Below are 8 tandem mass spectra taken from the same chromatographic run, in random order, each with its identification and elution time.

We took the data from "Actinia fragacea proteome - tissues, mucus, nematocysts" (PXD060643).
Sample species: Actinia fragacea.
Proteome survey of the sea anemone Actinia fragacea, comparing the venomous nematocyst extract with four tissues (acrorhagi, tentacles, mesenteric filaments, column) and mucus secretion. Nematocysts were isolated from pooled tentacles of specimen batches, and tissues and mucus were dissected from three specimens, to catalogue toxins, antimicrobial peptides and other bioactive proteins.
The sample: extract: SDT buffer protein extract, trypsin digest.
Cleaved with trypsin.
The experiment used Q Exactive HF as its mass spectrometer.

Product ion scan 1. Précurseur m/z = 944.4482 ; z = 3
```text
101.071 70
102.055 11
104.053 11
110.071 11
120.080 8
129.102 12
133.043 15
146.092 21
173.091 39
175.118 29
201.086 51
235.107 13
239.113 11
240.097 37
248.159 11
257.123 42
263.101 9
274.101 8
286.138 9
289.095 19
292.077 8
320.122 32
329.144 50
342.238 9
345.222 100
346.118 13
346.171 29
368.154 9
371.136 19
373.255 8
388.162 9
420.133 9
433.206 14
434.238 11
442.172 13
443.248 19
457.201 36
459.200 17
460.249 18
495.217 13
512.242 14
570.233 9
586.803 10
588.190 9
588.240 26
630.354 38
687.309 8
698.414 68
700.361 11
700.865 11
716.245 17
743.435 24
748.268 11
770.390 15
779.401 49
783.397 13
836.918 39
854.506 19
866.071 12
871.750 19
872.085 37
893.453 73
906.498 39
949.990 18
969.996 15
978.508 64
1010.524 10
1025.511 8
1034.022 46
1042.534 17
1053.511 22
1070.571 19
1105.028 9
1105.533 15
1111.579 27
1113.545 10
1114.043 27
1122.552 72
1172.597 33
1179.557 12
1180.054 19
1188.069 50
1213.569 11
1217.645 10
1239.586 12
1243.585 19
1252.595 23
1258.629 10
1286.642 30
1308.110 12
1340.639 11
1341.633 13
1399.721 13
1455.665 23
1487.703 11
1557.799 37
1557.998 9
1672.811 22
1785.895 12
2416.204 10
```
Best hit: AEQQMC[+57.0215]QGILDGTLNHEYLGIDGLR [good]
Fragment ions: 101.07 imm(Q), 102.06 imm(E), 104.05 imm(M), 110.07 imm(H), 133.04 imm(C(cam)), 173.09 a2, 175.12 y1, 201.09 b2, 257.12 internal QQ, 274.10 internal DGT, 286.14 internal LDG, 289.10 internal C[+57.0215]Q, 292.08 internal MC[+57.0215], 329.14 b3, 345.22 y3, 346.12 internal C[+57.0215]QG, 388.16 internal QQM, 420.13 internal QMC[+57.0215], 457.20 b4, 459.20 internal C[+57.0215]QGI, 460.25 y4, 570.23 b5-H2O, 586.80 y10(2+), 588.24 b5, 630.35 y6, 700.36 y12(2+), 700.87 y12(2+) iso1, 743.44 y7, 748.27 b6, 770.39 y14-H2O(2+), 779.40 y14(2+), 836.92 y15(2+), 893.45 y16(2+), 906.50 y8, 949.99 y17(2+), 970.00 y18-NH3(2+), 978.51 y18(2+), 1034.02 y19-NH3(2+), 1042.53 y19(2+), 1113.55 y20-H2O(2+), 1114.04 y20-NH3(2+), 1122.55 y20(2+), 1172.60 y10, 1179.56 y21-NH3(2+), 1180.05 y21-NH3(2+) iso1, 1188.07 y21(2+), 1243.59 y22-NH3(2+), 1286.64 y11, 1399.72 y12, 1557.80 y14, 1672.81 y15, 1785.90 y16
Retention time: 65.6 min

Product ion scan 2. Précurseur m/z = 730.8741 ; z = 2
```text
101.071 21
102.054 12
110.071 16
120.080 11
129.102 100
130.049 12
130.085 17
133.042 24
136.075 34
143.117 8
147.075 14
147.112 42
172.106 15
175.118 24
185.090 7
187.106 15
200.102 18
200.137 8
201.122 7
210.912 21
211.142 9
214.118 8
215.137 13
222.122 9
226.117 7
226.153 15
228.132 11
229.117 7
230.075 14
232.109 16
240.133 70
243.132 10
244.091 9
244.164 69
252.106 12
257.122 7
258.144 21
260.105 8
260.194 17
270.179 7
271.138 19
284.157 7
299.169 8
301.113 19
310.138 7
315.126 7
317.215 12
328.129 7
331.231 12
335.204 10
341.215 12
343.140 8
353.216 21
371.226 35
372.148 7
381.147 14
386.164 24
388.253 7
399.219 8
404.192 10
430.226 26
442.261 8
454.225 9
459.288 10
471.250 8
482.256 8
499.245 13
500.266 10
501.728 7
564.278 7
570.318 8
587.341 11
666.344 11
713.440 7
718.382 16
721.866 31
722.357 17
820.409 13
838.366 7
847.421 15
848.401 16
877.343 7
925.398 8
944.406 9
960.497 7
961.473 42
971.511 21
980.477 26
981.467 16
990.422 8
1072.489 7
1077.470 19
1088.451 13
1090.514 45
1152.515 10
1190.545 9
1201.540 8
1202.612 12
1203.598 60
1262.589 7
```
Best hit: EKLENEMQQAIK [firm]
Fragment ions: 101.07 imm(Q), 102.05 a1, 129.10 y1-H2O, 130.09 y1-NH3, 147.11 y1, 240.13 b2-H2O, 258.14 b2, 260.19 y2, 331.23 y3, 353.22 b3-H2O, 371.23 b3, 442.26 y4-NH3, 459.29 y4, 482.26 b4-H2O, 500.27 b4, 501.73 b8(2+), 570.32 y5-NH3, 587.34 y5, 666.34 y11(2+), 718.38 y6, 721.87 prec-H2O(2+), 722.36 prec-NH3(2+), 847.42 y7, 961.47 y8, 1072.49 y9-H2O, 1090.51 y9, 1201.54 b10, 1203.60 y10
Retention time: 29.0 min

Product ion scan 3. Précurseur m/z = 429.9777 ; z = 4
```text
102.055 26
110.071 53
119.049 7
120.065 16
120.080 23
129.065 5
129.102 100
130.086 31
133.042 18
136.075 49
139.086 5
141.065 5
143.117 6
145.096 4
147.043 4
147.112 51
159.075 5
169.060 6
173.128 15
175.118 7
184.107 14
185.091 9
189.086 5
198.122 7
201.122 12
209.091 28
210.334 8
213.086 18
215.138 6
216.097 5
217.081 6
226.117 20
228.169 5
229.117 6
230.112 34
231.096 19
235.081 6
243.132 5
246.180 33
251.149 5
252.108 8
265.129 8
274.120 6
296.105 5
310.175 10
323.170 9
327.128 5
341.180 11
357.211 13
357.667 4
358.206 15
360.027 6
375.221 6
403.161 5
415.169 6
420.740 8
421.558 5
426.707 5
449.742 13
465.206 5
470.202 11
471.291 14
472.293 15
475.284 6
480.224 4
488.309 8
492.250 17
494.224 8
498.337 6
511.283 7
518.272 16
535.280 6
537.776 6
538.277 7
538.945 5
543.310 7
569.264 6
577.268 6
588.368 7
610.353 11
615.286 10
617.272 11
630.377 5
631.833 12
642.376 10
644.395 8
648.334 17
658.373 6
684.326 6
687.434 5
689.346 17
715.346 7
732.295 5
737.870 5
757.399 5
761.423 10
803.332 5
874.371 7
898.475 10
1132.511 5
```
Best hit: NKPDGGIHHIC[+57.0215]IEVK [firm]
Fragment ions: 102.06 imm(E), 110.07 imm(H), 129.10 y1-H2O, 130.09 y1-NH3, 133.04 imm(C(cam)), 147.11 y1, 226.12 b2-NH3, 228.17 y2-H2O, 246.18 y2, 323.17 b3-NH3, 327.13 internal PDGG, 341.18 internal KPD, 357.21 y3-H2O, 375.22 y3, 403.16 internal C[+57.0215]IE, 421.56 y11(3+), 449.74 y7(2+), 488.31 y4, 492.25 y13(3+), 518.27 y8(2+), 535.28 b10(2+), 569.26 b6, 577.27 internal PDGGIH, 615.29 b11(2+), 631.83 y11(2+), 648.33 y5, 689.35 y12(2+), 737.87 y13(2+), 761.42 y6, 898.48 y7
Retention time: 19.2 min

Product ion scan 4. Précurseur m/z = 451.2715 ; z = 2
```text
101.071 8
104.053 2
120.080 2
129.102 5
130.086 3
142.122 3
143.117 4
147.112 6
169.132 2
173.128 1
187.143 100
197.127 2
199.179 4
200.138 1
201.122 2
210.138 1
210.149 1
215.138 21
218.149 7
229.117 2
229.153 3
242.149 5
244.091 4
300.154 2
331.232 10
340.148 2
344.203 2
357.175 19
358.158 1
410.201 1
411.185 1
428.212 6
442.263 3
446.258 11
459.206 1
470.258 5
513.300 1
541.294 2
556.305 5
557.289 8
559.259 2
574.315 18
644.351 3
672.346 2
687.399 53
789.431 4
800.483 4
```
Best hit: TLIQDLAK [firm]
Fragment ions: 101.07 imm(Q), 129.10 y1-H2O, 130.09 y1-NH3, 147.11 y1, 187.14 a2, 197.13 b2-H2O, 200.14 y2-H2O, 201.12 y2-NH3, 215.14 b2, 218.15 y2, 229.12 internal DL, 242.15 internal IQ, 244.09 internal QD, 300.15 internal DLA, 331.23 y3, 344.20 y6(2+), 357.18 internal IQD, 428.21 internal QDLA, 442.26 prec-H2O(2+), 446.26 y4, 470.26 internal LIQD, 556.31 y5-H2O, 557.29 y5-NH3, 574.32 y5, 687.40 y6, 800.48 y7
Retention time: 38.4 min

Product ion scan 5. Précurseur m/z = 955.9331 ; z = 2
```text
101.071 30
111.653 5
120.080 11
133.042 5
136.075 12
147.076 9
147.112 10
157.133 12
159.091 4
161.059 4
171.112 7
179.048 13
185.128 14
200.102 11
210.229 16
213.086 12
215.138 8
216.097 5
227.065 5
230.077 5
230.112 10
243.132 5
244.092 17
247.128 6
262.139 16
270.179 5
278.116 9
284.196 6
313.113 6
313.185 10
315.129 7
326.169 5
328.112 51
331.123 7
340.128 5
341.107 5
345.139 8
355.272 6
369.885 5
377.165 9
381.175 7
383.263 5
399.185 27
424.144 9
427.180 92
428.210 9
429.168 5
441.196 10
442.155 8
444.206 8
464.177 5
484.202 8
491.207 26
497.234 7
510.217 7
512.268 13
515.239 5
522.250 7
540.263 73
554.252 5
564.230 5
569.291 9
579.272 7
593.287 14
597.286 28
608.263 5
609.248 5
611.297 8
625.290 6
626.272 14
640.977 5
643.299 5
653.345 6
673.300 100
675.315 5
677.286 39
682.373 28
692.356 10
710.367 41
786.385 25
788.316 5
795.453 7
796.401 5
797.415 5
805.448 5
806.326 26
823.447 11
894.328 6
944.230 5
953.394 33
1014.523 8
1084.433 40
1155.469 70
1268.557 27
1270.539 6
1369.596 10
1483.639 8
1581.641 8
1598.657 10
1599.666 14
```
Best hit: IAQDNTLAMFEWNDDK [firm]
Fragment ions: 101.07 imm(Q), 120.08 imm(F), 147.11 y1, 157.13 a2, 159.09 imm(W), 185.13 b2, 262.14 y2, 313.11 internal DNT-H2O, 313.19 b3, 315.13 internal AQD, 331.12 internal DNT, 377.17 y3, 428.21 b4, 429.17 internal AQDN, 444.21 internal DNTL, 491.21 y4, 625.29 b6-H2O, 626.27 b6-NH3, 643.30 b6, 677.29 y5, 788.32 y6-H2O, 806.33 y6, 953.39 y7, 1084.43 y8, 1155.47 y9, 1268.56 y10, 1369.60 y11, 1483.64 y12, 1581.64 y13-NH3, 1598.66 y13, 1599.67 y13 iso1
Retention time: 64.5 min

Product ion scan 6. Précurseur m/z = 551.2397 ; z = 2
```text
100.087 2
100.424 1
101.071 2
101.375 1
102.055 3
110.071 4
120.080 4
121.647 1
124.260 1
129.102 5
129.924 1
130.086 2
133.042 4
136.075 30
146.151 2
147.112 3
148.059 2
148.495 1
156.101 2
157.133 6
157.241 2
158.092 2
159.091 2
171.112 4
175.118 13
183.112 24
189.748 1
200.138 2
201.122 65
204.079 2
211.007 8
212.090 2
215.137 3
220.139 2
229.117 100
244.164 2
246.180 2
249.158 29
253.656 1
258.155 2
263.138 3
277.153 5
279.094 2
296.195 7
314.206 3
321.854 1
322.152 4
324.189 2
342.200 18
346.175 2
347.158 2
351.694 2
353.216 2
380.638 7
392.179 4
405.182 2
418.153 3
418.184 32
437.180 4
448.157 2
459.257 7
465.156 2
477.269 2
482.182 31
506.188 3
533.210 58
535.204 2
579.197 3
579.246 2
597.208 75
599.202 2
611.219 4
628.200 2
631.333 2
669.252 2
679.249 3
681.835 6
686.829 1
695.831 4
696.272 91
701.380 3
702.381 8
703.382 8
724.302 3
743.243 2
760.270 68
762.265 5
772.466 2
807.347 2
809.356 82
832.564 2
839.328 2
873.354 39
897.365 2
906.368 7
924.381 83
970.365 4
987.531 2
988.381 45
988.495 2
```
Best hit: IDLYDC[+57.0215]M[+15.9949]R [firm]
Fragment ions: 133.04 imm(C(cam)), 136.08 imm(Y), 158.09 y1-NH3, 175.12 y1, 201.12 a2, 229.12 b2, 249.16 internal LY-CO, 258.16 y2-CH4SO, 277.15 internal LY, 279.09 internal YD, 314.21 a3, 322.15 y2, 324.19 b3-H2O, 342.20 b3, 380.64 y5(2+), 392.18 internal DLY, 405.18 y6-CH4SO(2+), 418.18 y3-CH4SO, 437.18 y6(2+), 465.16 y3-NH3, 482.18 y3, 533.21 y4-CH4SO, 579.20 y4-H2O, 597.21 y4, 696.27 y5-CH4SO, 743.24 y5-NH3, 760.27 y5, 809.36 y6-CH4SO, 873.35 y6, 924.38 y7-CH4SO, 970.37 y7-H2O, 988.38 y7
Retention time: 30.5 min

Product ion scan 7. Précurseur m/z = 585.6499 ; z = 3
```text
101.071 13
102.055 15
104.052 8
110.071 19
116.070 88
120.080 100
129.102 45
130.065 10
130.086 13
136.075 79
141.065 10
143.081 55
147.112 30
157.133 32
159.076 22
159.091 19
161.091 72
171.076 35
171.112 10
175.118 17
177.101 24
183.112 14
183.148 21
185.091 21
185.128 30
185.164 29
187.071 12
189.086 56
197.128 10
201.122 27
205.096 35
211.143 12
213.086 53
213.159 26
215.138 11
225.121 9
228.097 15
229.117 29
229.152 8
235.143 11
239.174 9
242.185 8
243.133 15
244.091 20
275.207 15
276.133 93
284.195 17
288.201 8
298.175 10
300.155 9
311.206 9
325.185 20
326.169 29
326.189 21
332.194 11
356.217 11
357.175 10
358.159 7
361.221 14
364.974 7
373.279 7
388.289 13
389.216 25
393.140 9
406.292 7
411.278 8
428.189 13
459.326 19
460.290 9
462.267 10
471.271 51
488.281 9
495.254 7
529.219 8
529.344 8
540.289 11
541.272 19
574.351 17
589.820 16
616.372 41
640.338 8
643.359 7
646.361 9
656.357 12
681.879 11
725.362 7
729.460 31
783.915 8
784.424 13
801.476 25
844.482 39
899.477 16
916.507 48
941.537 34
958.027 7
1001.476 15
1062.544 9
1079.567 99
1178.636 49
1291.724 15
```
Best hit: STGFALVYDNLDALKK [firm]
Fragment ions: 120.08 imm(F), 129.10 y1-H2O, 130.09 y1-NH3, 136.08 imm(Y), 147.11 y1, 161.09 a2, 171.08 b2-H2O, 189.09 b2, 228.10 b3-H2O, 275.21 y2, 276.13 internal GFA, 284.20 internal ALV, 300.16 internal LDA, 332.19 internal FAL, 388.29 y3, 389.22 internal GFAL, 393.14 internal YDN, 459.33 y4, 540.29 y9(2+), 574.35 y5, 589.82 y10(2+), 646.36 y11(2+), 681.88 y12(2+), 783.92 y14(2+), 801.48 y7, 899.48 y8-NH3, 916.51 y8, 1062.54 y9-NH3, 1079.57 y9, 1178.64 y10, 1291.72 y11
Retention time: 59.8 min

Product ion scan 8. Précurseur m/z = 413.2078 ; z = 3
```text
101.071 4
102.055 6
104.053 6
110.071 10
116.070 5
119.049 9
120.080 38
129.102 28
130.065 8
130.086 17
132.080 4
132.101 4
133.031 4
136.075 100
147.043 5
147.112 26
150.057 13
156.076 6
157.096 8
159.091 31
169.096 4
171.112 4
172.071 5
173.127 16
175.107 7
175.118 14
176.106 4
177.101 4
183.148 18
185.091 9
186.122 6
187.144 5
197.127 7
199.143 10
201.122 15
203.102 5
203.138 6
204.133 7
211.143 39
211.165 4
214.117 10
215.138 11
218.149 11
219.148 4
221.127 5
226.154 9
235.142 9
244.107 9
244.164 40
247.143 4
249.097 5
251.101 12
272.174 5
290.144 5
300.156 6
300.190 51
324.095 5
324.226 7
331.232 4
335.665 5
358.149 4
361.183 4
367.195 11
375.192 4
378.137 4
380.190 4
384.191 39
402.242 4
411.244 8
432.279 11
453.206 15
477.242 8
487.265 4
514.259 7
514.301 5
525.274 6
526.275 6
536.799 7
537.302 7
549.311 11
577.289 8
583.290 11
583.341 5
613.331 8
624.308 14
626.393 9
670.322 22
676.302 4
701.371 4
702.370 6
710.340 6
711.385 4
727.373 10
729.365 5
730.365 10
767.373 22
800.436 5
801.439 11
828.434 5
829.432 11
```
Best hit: NGWIPSGDHVR [firm]
Fragment ions: 110.07 imm(H), 159.09 imm(W), 172.07 b2, 175.12 y1, 335.67 y6(2+), 358.15 b3, 375.19 y10(3+), 384.19 y7(2+), 411.24 y3, 526.28 y4, 583.29 y5, 670.32 y6, 767.37 y7
Retention time: 26.4 min